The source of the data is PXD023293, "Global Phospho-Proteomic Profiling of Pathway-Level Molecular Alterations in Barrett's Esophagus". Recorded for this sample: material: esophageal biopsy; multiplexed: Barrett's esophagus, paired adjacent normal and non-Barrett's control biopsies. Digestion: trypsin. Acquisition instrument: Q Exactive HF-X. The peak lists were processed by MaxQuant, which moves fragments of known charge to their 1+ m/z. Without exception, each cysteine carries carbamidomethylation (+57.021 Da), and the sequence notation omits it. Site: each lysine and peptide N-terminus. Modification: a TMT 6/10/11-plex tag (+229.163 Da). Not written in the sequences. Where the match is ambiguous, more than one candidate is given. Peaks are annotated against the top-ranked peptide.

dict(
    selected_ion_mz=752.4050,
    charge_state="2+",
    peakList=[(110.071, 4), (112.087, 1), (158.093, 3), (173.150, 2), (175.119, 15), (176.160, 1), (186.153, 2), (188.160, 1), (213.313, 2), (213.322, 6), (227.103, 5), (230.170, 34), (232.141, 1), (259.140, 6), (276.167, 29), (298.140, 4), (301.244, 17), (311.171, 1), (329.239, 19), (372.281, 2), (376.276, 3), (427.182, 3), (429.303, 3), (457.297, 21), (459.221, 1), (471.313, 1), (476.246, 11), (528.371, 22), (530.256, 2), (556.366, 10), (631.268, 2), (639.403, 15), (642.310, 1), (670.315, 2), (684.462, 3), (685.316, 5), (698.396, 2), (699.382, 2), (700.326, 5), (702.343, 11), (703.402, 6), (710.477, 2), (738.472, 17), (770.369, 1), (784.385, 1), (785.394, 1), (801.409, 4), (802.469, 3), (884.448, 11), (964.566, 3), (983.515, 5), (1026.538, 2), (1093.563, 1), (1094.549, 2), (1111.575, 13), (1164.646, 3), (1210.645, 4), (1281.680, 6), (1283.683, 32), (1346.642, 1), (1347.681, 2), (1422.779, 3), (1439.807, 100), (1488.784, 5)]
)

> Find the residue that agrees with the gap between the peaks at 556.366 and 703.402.
The gap equals 147.036 and corresponds to methionine (M) with oxidation, which has a residue mass of 147.035.

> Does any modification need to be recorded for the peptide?
Yes, oxidation on M4.

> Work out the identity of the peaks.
[(175.119, "y(1) +R"), (276.167, "y(2) +T"), (476.246, "y(4) +AE"), (702.343, "y(6) +PE"), (801.409, "y(7) +V"), (329.239, "b(1) +V"), (457.297, "b(2) +Q"), (556.366, "b(3) +V"), (703.402, "b(4) +M[Oxidation]"), (802.469, "b(5) +V"), (158.093, "y(1)-NH3"), (259.140, "y(2)-NH3"), (459.221, "y(4)-NH3"), (685.316, "y(6)-NH3"), (784.385, "y(7)-NH3"), (884.448, "y(8)-CH4SO"), (983.515, "y(9)-CH4SO"), (1111.575, "y(10)-CH4SO"), (639.403, "b(4)-CH4SO"), (738.472, "b(5)-CH4SO"), (964.566, "b(7)-CH4SO"), (1164.646, "b(9)-CH4SO"), (1210.645, "b(9)-H2O"), (301.244, "a(1)"), (429.303, "a(2)"), (528.371, "a(3)"), (298.140, "PEA internal"), (427.182, "PEAE internal"), (112.087, "imm R-NH3"), (230.170, "tag ion")]

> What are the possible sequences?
{"VQVM[Oxidation]VPEAETR": "secure, 99%"}

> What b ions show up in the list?
b1, b2, b3, b4 and b5.

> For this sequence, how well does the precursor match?
Theory gives m/z 752.4056; the error is then -0.7 ppm.

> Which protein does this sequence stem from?
BOS complex subunit NOMO1 (NOMO1, Q15155), residues 464 to 474 (shared; other genes: 2).

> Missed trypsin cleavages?
Count: 0.